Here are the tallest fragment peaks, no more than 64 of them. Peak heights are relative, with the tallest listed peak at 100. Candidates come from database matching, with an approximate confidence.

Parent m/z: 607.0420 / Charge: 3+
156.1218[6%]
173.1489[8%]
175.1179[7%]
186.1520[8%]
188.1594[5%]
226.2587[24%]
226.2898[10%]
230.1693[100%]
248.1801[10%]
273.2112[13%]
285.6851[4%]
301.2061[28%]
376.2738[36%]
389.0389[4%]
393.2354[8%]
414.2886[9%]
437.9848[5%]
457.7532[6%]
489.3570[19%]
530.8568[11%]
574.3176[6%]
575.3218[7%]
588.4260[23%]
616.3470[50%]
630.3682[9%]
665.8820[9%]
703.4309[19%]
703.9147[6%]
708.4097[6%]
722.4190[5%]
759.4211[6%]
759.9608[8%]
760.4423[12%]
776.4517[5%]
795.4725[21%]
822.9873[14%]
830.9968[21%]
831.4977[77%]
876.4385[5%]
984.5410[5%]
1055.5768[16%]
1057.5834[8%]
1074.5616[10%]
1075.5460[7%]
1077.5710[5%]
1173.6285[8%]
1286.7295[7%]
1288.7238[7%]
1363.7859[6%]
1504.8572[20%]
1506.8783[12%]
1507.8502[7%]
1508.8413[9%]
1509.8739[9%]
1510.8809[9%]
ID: (tmt)-ALSEEK(tmt)DVLK(tmt)
Est. probability: 99%
Modifications: a TMT 6/10/11-plex tag on the N-terminus, a TMT 6/10/11-plex tag on K6 and a TMT 6/10/11-plex tag on K10 | Elemental formula: C73[13C]12H146N15[15N]3O24 | Theoretical neutral mass: 1818.1071 Da | Bonds covered: 7 of 9 | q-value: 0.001 | Source protein: Centrosomal protein of 55 kDa (CEP55, Q53EZ4) | Protein positions: 120-129 | Observed mass: 1818.104 Da | Order not shown by the fragments: S3-E4, K6-D7
Assignments:
156.1218[6%] ?
173.1489[8%] ?
175.1179[7%] ?
186.1520[8%] ?
188.1594[5%] ?
226.2587[24%] ?
226.2898[10%] ?
230.1693[100%] intact tag
248.1801[10%] ?
273.2112[13%] a1
285.6851[4%] ?
301.2061[28%] b1
376.2738[36%] y1
389.0389[4%] ?
393.2354[8%] ?
414.2886[9%] b2
437.9848[5%] ?
457.7532[6%] ?
489.3570[19%] y2
530.8568[11%] y5^2+
574.3176[6%] ?
575.3218[7%] ?
588.4260[23%] y3
616.3470[50%] b7^2+
630.3682[9%] b4
665.8820[9%] b8^2+
703.4309[19%] ?
703.9147[6%] ?
708.4097[6%] ?
722.4190[5%] b9^2+
759.4211[6%] ?
759.9608[8%] y9^2+
760.4423[12%] ?
776.4517[5%] ?
795.4725[21%] ?
822.9873[14%] ?
830.9968[21%] ?
831.4977[77%] ?
876.4385[5%] ?
984.5410[5%] ?
1055.5768[16%] ?
1057.5834[8%] ?
1074.5616[10%] ?
1075.5460[7%] ?
1077.5710[5%] ?
1173.6285[8%] ?
1286.7295[7%] ?
1288.7238[7%] ?
1363.7859[6%] ?
1504.8572[20%] ?
1506.8783[12%] ?
1507.8502[7%] ?
1508.8413[9%] ?
1509.8739[9%] ?
1510.8809[9%] ?

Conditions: The sample was prepared from Homo sapiens. Conditions of this sample: strain: SaOS-2; material: osteosarcoma cells; tmt mix: MST4 overexpression and empty vector control, three replicates each. Protease used: trypsin. The mass spectrometer used was Orbitrap Fusion, with HCD as the fragmentation method.